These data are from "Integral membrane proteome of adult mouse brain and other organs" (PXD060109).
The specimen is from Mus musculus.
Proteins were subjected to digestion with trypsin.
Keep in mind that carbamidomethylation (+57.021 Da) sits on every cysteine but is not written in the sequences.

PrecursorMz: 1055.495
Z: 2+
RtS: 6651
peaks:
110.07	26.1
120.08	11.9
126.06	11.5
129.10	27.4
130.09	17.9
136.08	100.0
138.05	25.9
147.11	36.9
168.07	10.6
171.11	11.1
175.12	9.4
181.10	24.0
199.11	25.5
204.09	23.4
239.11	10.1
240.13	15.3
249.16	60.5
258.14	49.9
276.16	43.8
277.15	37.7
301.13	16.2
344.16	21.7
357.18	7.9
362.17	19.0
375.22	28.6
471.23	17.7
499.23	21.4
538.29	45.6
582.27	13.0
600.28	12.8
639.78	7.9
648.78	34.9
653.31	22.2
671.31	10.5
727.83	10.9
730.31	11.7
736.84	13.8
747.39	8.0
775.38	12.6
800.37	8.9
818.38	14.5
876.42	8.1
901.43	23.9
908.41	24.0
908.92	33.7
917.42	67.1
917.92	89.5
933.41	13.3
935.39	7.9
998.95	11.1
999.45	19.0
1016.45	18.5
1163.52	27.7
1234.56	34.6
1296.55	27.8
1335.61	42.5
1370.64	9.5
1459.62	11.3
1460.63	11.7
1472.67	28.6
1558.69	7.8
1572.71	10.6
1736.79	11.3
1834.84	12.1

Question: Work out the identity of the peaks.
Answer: 136.08 (Imm-Y), 917.92 (b(15)++), 917.42 (y(15)++), 249.16 (a(2)), 258.14 (y(2)-H2O), 538.29 (y(4)), 276.16 (y(2)), 1335.61 (y(11)), 277.15 (b(2)), 147.11 (y(1)), 1234.56 (y(10)), 908.92 (b(15)-H2O++), 1472.67 (y(12)), 375.22 (y(3)), 1163.52 (y(9)), 129.10 (y(1)-H2O), 110.07 (Imm-H), 199.11 (int. PT), 908.41 (y(15)-H2O++), 181.10 (int. PT-H2O), 901.43 (y(7)), 653.31 (y(5)), 344.16 (int. YPT-H2O), 499.23 (int. PTYH), 362.17 (int. YPT), 999.45 (y(16)++ M+1), 1016.45 (y(8)), 130.09 (y(1)-NH3), 301.13 (int. YH), 818.38 (y(13)++), 736.84 (y(12)++), 582.27 (y(9)++), 600.28 (int. PTYHT), 775.38 (b(6)), 1834.84 (b(15)), 120.08 (Imm-F), 1736.79 (y(14)), 171.11 (int. PT-CO), 998.95 (y(16)++), 727.83 (y(12)-H2O++), 1572.71 (b(13)), 671.31 (int. PTYHTA), 239.11 (int. HT), 876.42 (b(7))

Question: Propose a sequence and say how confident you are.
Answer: IYPTYHTAFDTFDYVEK [very strong, 99%]

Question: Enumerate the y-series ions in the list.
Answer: y1, y2, y3, y4, y5, y7, y8, y9, y10, y11, y12, y13, y14, y15 and y16.